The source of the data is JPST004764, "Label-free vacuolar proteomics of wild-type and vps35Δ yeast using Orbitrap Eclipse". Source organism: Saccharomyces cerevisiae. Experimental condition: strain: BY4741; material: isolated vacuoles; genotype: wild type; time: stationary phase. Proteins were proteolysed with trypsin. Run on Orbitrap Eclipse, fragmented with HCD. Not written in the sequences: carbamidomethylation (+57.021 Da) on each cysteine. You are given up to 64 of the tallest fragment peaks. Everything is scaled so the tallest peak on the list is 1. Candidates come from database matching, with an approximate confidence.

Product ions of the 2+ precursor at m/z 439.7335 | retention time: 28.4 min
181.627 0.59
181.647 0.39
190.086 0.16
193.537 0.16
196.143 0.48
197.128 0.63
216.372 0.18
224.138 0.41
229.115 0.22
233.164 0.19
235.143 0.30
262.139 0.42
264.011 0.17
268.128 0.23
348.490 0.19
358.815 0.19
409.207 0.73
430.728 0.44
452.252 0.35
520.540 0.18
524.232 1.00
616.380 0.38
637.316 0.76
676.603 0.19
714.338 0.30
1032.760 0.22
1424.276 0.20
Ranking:
  QIIDFDK (prob. 0.98)
Elemental formula: C40H63N9O13
Share of listed intensity explained: 46%
From protein: Autophagy-related protein 27 (ATG27, P46989)
Precursor neutral mass: 877.452 Da
Peptide ends: one end was not made by the enzyme
Marked peaks: b2-H2O 224.138 | y2 262.139 | y3 409.207 | prec-H2O^2 430.728 | b4-H2O 452.252 | y4 524.232 | y5 637.316 | b6-H2O 714.338